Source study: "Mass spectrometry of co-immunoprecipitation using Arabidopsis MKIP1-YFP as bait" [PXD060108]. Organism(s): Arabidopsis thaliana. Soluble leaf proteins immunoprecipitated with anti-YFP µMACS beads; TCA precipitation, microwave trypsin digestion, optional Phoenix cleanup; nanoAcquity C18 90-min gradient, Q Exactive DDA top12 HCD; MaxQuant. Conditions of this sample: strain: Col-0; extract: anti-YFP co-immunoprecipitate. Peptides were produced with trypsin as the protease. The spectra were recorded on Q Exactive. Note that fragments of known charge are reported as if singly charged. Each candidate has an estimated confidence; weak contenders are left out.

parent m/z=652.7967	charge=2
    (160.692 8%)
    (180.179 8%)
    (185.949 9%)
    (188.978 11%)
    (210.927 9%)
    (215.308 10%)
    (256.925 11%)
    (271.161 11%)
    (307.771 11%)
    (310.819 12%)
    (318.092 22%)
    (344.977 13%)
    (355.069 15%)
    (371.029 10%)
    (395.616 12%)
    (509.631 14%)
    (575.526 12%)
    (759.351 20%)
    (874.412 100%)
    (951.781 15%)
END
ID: DSDIPESEGIDK [60%]
Neutral mass: 1303.579 Da
Fragment ions: 874.412 = y8 | 318.092 = b3 | 759.351 = y7-H2O